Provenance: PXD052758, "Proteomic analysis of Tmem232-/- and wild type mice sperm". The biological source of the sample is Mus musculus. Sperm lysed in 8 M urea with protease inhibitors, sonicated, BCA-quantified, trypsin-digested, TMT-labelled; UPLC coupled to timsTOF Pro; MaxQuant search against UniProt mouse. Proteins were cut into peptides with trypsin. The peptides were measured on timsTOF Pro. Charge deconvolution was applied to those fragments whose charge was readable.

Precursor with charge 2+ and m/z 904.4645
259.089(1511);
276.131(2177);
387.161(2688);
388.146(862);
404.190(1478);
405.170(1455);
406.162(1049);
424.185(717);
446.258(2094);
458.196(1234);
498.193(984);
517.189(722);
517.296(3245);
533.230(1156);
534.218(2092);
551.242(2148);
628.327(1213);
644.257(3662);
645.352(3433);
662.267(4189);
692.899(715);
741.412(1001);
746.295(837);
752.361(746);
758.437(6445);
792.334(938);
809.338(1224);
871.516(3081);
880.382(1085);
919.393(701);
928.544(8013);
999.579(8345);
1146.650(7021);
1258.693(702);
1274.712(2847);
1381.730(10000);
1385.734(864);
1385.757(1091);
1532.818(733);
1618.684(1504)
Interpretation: EEFQQFAGLLQAGIEK, probability 0.99
Formula: C82H126N20O26; Precursor error: -0.4 ppm; Bond coverage: 11 of 15; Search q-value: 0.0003; From protein: Quinone oxidoreductase (Cryz, P47199); Species: Mus musculus; Neutral mass: 1806.914 Da; Stretches of unproven order: G13-K16
Explained peaks: 446.26 = y_4, 517.30 = y_5, 645.35 = y_6, 758.44 = y_7, 871.52 = y_8, 928.54 = y_9, 999.58 = y_10, 1146.65 = y_11, 1274.71 = y_12, 259.09 = b_2, 406.16 = b_3, 534.22 = b_4, 662.27 = b_5, 809.34 = b_6, 880.38 = b_7, 628.33 = y_6-NH3, 741.41 = y_7-NH3, 1385.73 = y_13-NH3, 1532.82 = y_14-NH3, 388.15 = b_3-H2O, 517.19 = b_4-NH3, 644.26 = b_5-H2O, 919.39 = b_8-H2O, 276.13 = internal-FQ, 404.19 = internal-FQQ, 533.23 = internal-EFQQ